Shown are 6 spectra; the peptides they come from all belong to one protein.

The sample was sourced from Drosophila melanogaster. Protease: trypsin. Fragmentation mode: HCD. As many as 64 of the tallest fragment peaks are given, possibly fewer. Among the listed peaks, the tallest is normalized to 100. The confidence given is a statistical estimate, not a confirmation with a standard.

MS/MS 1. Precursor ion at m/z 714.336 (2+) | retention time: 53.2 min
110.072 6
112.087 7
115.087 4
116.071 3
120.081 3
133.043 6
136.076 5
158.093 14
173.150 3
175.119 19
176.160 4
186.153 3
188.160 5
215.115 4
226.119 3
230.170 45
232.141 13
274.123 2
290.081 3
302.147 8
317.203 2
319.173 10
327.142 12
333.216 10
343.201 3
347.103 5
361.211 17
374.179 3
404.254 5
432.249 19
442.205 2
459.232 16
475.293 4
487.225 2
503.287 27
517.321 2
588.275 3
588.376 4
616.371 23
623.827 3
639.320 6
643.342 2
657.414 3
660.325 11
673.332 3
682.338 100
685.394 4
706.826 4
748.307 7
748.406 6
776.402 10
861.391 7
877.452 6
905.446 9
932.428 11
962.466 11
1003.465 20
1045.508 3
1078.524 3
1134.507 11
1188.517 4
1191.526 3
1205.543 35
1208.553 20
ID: [+229.1629]-MAALC[+57.0215]EGM[+15.9949]SGR
Estimated probability: 99%
Fragment assignments: 175.119 = y1, 232.141 = y2, 319.173 = y3, 361.211 = b1, 432.249 = b2, 503.287 = b3, 616.371 = b4, 776.402 = b5, 905.446 = b6, 962.466 = b7, 158.093 = y1-NH3, 215.115 = y2-NH3, 302.147 = y3-NH3, 459.232 = y5-CH4SO, 588.275 = y6-CH4SO, 748.307 = y7-CH4SO, 861.391 = y8-CH4SO, 932.428 = y9-CH4SO, 1003.465 = y10-CH4SO, 1045.508 = b8-CH4SO, 333.216 = a1, 404.254 = a2, 475.293 = a3, 588.376 = a4, 748.406 = a5, 877.452 = a6, 682.338 = prec-CH4SO 2+, 347.103 = internal C[+57.0215]EG, 112.087 = R-NH3 immonium, 133.043 = C(cam) immonium, 230.170 = cleaved tag

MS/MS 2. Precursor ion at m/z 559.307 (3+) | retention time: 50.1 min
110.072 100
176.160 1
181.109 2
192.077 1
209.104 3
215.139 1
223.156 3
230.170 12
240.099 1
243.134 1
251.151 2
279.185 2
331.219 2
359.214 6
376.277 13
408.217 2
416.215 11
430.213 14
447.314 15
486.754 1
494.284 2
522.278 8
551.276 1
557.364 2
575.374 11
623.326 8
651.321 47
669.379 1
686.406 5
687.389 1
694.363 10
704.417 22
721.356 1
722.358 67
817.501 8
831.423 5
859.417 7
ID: [+229.1629]-EYEAHIEQAK[+229.1629]
Estimated probability: 99%
Fragment assignments: 376.277 = y1, 447.314 = y2, 575.374 = y3, 704.417 = y4, 817.501 = y5, 359.214 = b1, 522.278 = b2, 651.321 = b3, 722.358 = b4, 859.417 = b5, 430.213 = b5 2+, 486.754 = b6 2+, 551.276 = b7 2+, 557.364 = y3-H2O, 686.406 = y4-H2O, 687.389 = y4-NH3, 331.219 = a1, 494.284 = a2, 623.326 = a3, 694.363 = a4, 831.423 = a5, 181.109 = internal AH-CO, 209.104 = internal AH, 215.139 = internal IE-CO, 223.156 = internal HI-CO, 243.134 = internal IE, 251.151 = internal HI, 110.072 = H immonium, 230.170 = cleaved tag

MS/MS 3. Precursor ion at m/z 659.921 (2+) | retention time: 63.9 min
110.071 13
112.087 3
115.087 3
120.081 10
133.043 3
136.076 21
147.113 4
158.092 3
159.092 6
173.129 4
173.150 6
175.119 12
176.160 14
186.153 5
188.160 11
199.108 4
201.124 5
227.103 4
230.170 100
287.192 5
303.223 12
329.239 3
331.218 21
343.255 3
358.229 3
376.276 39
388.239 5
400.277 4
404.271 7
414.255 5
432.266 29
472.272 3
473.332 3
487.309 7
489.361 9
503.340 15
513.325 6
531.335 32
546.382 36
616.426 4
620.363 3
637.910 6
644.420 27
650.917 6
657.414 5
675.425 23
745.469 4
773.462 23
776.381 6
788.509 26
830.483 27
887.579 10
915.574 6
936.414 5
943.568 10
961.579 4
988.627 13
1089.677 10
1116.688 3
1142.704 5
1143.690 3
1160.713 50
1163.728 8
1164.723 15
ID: [+229.1629]-TTVLEGIK[+229.1629]
Estimated probability: 99%
Fragment assignments: 376.276 = y1, 489.361 = y2, 546.382 = y3, 675.425 = y4, 788.509 = y5, 887.579 = y6, 988.627 = y7, 331.218 = b1, 432.266 = b2, 531.335 = b3, 644.420 = b4, 773.462 = b5, 830.483 = b6, 943.568 = b7, 657.414 = y4-H2O, 414.255 = b2-H2O, 513.325 = b3-H2O, 303.223 = a1, 404.271 = a2, 503.340 = a3, 616.426 = a4, 745.469 = a5, 915.574 = a7, 650.917 = prec-H2O 2+, 173.129 = internal TV-CO, 201.124 = internal TV, 230.170 = cleaved tag

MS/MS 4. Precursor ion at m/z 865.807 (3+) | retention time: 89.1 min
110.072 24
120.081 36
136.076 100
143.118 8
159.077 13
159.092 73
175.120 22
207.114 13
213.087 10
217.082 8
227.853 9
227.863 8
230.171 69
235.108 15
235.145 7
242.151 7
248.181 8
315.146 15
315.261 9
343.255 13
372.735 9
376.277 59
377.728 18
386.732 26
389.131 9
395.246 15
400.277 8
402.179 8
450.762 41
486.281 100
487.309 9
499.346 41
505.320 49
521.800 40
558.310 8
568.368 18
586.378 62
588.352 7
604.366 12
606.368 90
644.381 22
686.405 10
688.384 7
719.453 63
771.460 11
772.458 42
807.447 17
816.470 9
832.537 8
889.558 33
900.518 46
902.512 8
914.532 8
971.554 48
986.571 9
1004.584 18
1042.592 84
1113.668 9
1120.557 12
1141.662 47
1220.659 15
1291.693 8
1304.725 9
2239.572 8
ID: [+229.1629]-LGVSWQAAVYASEDGLLTEK[+229.1629]
Estimated probability: 99%
Fragment assignments: 376.277 = y1, 505.320 = y2, 606.368 = y3, 719.453 = y4, 832.537 = y5, 889.558 = y6, 1004.584 = y7, 1220.659 = y9, 1291.693 = y10, 343.255 = b1, 400.277 = b2, 499.346 = b3, 586.378 = b4, 772.458 = b5, 900.518 = b6, 971.554 = b7, 1042.592 = b8, 1141.662 = b9, 1304.725 = b10, 487.309 = y2-H2O, 588.352 = y3-H2O, 986.571 = y7-H2O, 558.310 = y8-H2O 2+, 568.368 = b4-H2O, 315.261 = a1, 1113.668 = a9, 159.077 = internal AS, 207.114 = internal YA-CO, 217.082 = internal SE, 235.108 = internal YA, 242.151 = internal AAV, 315.146 = internal WQ, 389.131 = internal SEDG, 402.179 = internal SWQ, 136.076 = Y immonium, 159.092 = W immonium, 230.171 = cleaved tag

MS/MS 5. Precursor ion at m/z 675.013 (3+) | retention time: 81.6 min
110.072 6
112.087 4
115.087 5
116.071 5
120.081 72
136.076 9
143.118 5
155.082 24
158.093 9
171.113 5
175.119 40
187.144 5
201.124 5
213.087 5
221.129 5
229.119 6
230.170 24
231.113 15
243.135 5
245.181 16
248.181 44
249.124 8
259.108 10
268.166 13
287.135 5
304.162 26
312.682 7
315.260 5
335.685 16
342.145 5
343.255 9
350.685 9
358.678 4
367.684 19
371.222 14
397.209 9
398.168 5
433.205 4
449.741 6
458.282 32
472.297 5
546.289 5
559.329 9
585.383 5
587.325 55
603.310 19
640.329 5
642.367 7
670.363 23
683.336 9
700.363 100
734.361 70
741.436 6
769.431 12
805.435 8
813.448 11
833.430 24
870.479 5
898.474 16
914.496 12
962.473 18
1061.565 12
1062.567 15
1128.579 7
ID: [+229.1629]-LDEM[+15.9949]VEFTLPGLEER
Estimated probability: 99%
Fragment assignments: 175.119 = y1, 304.162 = y2, 433.205 = y3, 546.289 = y4, 603.310 = y5, 700.363 = y6, 350.685 = y6 2+, 813.448 = y7, 914.496 = y8, 1061.565 = y9, 343.255 = b1, 458.282 = b2, 587.325 = b3, 734.361 = b4, 833.430 = b5, 962.473 = b6, 158.093 = y1-NH3, 287.135 = y2-NH3, 683.336 = y6-NH3, 670.363 = b4-CH4SO, 769.431 = b5-CH4SO, 898.474 = b6-CH4SO, 315.260 = a1, 559.329 = a3, 805.435 = a5, 143.118 = internal GL-CO, 155.082 = internal PG, 171.113 = internal GL, 201.124 = internal VE-CO, 221.129 = internal FT-CO, 229.119 = internal VE, 231.113 = internal FT-H2O, 243.135 = internal LE, 249.124 = internal FT, 268.166 = internal LPG, 397.209 = internal PGLE, 112.087 = R-NH3 immonium, 120.081 = F immonium, 230.170 = cleaved tag, 1062.567 = y9 iso1

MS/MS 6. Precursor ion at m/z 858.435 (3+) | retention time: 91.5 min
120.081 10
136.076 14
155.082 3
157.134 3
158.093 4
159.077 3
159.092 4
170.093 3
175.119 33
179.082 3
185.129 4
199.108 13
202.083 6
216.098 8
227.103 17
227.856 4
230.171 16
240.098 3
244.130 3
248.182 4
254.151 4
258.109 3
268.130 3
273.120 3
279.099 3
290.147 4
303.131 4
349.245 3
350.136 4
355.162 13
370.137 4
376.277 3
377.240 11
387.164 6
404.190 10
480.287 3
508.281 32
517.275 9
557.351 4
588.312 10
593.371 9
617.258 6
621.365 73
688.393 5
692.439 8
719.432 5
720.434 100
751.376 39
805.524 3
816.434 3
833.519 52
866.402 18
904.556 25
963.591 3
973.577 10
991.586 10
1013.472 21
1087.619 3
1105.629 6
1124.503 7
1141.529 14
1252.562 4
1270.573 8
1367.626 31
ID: [+229.1629]-FMLVLASNTPEQFDYAINDR
Estimated probability: 99%
Fragment assignments: 175.119 = y1, 290.147 = y2, 404.190 = y3, 517.275 = y4, 588.312 = y5, 751.376 = y6, 866.402 = y7, 1013.472 = y8, 1141.529 = y9, 1270.573 = y10, 1367.626 = y11, 377.240 = b1, 508.281 = b2, 621.365 = b3, 720.434 = b4, 833.519 = b5, 904.556 = b6, 991.586 = b7, 1105.629 = b8, 158.093 = y1-NH3, 273.120 = y2-NH3, 387.164 = y3-NH3, 1124.503 = y9-NH3, 1252.562 = y10-H2O, 973.577 = b7-H2O, 1087.619 = b8-H2O, 349.245 = a1, 480.287 = a2, 593.371 = a3, 692.439 = a4, 805.524 = a5, 963.591 = a7, 157.134 = internal LA-CO, 159.077 = internal AS, 185.129 = internal LA, 199.108 = internal TP, 202.083 = internal SN, 216.098 = internal NT, 227.103 = internal PE, 240.098 = internal EQ-H2O, 258.109 = internal EQ, 279.099 = internal DY, 303.131 = internal SNT, 350.136 = internal DYA, 355.162 = internal PEQ, 617.258 = internal PEQFD, 120.081 = F immonium, 136.076 = Y immonium, 230.171 = cleaved tag

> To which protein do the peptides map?
ATPase family AAA domain-containing protein 3A homolog (bor, Q9VEX6).

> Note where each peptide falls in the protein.
EYEAHIEQAK (101-110), TTVLEGIK (226-233), FMLVLASNTPEQFDYAINDR (453-472), LDEMVEFTLPGLEER (473-487), MAALCEGMSGR (524-534), LGVSWQAAVYASEDGLLTEK (539-558).

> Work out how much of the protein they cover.
Of the 604 residues in the protein, the peptides cover 84, or 14%.